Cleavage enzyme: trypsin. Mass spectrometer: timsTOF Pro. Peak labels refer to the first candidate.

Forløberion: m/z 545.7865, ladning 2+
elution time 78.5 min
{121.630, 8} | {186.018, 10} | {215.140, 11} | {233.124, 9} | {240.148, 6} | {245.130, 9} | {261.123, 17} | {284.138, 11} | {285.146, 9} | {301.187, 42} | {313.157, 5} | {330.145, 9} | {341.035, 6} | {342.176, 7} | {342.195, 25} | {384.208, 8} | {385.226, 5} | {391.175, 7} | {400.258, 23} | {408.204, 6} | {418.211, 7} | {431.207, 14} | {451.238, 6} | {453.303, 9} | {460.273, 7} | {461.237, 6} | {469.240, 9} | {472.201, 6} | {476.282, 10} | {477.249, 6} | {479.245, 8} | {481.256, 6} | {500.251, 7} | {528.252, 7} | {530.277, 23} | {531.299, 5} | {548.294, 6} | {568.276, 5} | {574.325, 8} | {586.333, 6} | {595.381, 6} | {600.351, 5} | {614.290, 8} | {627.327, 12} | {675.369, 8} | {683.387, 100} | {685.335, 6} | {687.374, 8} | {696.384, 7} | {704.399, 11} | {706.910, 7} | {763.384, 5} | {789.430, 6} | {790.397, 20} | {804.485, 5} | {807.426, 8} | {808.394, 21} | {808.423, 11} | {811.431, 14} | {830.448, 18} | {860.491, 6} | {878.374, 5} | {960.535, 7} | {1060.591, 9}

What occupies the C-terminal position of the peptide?
Lysine [K].

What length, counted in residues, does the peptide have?
Residue count: 9.

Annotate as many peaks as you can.
y3 301.187
y4 400.258
y5 586.333
y6 683.387
y6 2+ 342.195
y7 830.448
b2 261.123
b6 790.397
a2 233.124
internal-FPW 431.207
internal-FPWV 530.277
internal-PFPWV 627.327

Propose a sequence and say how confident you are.
#1 YPFPWVPGK (confident)

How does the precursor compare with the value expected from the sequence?
Using the theoretical m/z of 545.7897, one obtains an error of -5.8 ppm.

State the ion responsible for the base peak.
Ion y6 is the peak at m/z 683.387: the last 6 residues (PWVPGK), charge 1+.

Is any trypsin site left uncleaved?
Missed cleavages: none.

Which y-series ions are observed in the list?
y3, y4, y5, y6 and y7.